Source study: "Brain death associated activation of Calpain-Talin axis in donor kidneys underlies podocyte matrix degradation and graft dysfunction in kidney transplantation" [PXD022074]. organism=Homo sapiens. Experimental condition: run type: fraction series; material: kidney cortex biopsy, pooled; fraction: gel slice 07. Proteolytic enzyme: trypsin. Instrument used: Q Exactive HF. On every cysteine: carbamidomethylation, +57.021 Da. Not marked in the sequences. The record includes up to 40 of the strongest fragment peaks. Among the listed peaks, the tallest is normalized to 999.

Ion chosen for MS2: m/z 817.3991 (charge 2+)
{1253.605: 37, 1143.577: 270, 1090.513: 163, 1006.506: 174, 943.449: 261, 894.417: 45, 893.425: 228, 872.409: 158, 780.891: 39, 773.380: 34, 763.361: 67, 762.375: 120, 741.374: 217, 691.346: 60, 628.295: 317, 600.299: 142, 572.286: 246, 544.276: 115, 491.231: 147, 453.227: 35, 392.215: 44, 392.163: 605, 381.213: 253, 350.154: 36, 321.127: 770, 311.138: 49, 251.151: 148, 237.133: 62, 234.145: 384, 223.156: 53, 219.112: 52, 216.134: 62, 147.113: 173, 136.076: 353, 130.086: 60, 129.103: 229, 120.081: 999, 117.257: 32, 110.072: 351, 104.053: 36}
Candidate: [Acetyl]-MFAVHLMAFYFSK, probability 0.99
PTMs: acetylation on the N-terminus; Formula: C80H112N16O17S2; Calculated monoisotopic mass: 1632.7833 Da; Intensity explained: 96%; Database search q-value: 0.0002; Source protein: Hexokinase HKDC1 (HKDC1, Q2TB90); Taxon: Homo sapiens
Interpreted peaks:
immonium M 104.053
immonium H 110.072
immonium F 120.081
y1-H2O 129.103
y1-NH3 130.086
immonium Y 136.076
y1 147.113
y2-H2O 216.134
int. FA 219.112
int. HL-CO 223.156
y2 234.145
int. VH 237.133
int. HL 251.151
int. FY 311.138
b2 321.127
int. MAF 350.154
y3 381.213
b3 392.163
int. HLMA 453.227
b4 491.231
y4 544.276
y9 2+ 572.286
a5 600.299
b5 628.295
y5 691.346
b6 741.374
y6 762.375
b7 872.409
y7 893.425
b8 943.449
y8 1006.506
b9 1090.513
y9 1143.577